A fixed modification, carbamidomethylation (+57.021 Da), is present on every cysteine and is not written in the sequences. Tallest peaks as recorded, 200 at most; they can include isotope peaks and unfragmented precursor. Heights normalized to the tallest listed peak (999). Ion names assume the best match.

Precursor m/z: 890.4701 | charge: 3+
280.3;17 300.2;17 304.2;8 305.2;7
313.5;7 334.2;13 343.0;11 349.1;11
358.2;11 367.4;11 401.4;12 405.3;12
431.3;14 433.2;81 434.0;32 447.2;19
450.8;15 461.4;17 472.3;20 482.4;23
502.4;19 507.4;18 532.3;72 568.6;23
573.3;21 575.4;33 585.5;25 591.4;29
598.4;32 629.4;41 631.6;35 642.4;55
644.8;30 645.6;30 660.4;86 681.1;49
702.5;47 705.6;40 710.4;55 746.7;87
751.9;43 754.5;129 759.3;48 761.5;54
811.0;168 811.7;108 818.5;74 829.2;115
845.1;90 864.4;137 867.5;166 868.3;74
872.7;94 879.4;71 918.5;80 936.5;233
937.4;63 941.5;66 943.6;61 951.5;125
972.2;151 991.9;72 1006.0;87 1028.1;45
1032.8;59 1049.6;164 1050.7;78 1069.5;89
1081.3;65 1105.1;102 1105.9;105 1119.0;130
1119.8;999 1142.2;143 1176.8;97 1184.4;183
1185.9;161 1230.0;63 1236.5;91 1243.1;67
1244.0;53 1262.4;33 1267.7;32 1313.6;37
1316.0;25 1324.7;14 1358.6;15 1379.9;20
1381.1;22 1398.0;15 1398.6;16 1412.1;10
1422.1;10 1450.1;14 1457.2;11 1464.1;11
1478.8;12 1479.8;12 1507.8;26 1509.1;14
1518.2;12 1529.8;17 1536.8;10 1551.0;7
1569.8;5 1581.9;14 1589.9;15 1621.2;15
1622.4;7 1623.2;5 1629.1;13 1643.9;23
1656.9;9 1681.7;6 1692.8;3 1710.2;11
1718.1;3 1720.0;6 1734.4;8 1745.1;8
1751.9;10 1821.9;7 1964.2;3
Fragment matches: 532.3 (y4); 642.4 (y5-18); 660.4 (y5); 702.5 (y12^2+); 754.5 (b15^2+); 759.3 (y13^2+); 811.0 (b16^2+); 867.5 (b17^2+); 918.5 (y7-18); 936.5 (y7); 937.4 (y7 isotope); 1006.0 (b19^2+); 1049.6 (y8); 1050.7 (y8 isotope); 1069.5 (b20^2+); 1119.8 (b21^2+); 1142.2 (y20^2+); 1176.8 (b22-18^2+ or y21-18^2+); 1185.9 (y21^2+ or b22^2+); 1236.5 (y22^2+); 1243.1 (b23^2+); 1379.9 (b13); 1507.8 (b15)
What it could be:
* VVTSPSFSPDK(+8)ILGAILFEQTMDR(+10) - 99%
Calculated mass: 2668.3901 Da; Error: -0.6 ppm; Share of listed intensity explained: 47%; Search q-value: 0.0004; Species: Staphylococcus aureus; Precursor neutral mass: 2668.388 Da; Residues the ladder does not order: T3-S4, P5-K11, G14-A15, F18-E19, M22-D23

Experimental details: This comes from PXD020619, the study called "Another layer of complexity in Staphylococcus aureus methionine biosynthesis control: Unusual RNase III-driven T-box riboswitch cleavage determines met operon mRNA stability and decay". The sample is from Staphylococcus aureus subsp. aureus str. Newman. Recorded for this sample: strain: Newman; material: cells; medium: chemically defined medium without methionine; treatment: methionine addition after methionine deprivation; dose: 10 mM methionine. Protease: trypsin. The fragment scans are low resolution (about ±0.5 m/z).